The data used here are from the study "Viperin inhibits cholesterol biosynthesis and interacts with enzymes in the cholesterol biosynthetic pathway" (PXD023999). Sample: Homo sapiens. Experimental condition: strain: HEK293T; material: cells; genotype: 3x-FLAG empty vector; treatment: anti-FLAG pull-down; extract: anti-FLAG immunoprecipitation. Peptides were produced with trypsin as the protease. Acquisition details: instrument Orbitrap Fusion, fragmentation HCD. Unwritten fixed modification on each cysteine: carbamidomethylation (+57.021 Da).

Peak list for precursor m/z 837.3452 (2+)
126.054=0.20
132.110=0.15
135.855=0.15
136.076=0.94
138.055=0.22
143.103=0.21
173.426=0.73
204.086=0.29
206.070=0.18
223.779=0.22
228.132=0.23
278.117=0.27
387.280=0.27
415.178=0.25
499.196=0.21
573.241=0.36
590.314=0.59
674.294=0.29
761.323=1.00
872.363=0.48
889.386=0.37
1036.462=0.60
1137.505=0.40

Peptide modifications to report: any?
No, there is none to report.

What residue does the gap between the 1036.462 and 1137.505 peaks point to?
The gap amounts to 101.043; the matching residue is threonine (T) at residue mass 101.048.

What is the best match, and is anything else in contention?
YGDGGSTFQSTTGHCV, probability 99%

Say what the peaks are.
136.076 imm(Y), 278.117 y2, 415.178 y3, 573.241 y5, 674.294 y6, 761.323 y7, 872.363 y8-NH3, 889.386 y8, 1036.462 y9, 1137.505 y10

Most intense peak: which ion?
Identity of m/z 761.323: y7 - the last 7 residues (STTGHCV), charge 1+.

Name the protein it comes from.
Heterogeneous nuclear ribonucleoprotein H (HNRNPH1, P31943), residues 276 to 291.